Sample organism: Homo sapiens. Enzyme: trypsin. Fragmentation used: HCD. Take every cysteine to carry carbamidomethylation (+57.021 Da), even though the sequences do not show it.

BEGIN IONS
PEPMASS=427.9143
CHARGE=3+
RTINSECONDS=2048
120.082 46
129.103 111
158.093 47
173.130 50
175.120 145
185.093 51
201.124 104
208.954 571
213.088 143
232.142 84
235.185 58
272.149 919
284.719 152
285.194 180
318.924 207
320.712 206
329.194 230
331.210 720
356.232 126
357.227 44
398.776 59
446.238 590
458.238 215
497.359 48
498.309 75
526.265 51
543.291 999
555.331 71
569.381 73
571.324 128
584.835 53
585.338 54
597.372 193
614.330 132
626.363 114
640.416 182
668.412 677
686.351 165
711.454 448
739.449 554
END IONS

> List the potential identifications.
1. LVREVAAPDVGR (secure)

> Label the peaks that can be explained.
543.291 (y5) | 272.149 (y5++) | 331.210 (y3) | 668.412 (b6) | 446.238 (y4) | 739.449 (b7) | 711.454 (a7) | 597.372 (b5) | 640.416 (a6) | 175.120 (y1) | 213.088 (internal-PD) | 614.330 (y6) | 232.142 (y2) | 498.309 (b4) | 569.381 (a5) | 526.265 (y5-NH3) | 185.093 (internal-PD-CO) | 158.093 (y1-NH3)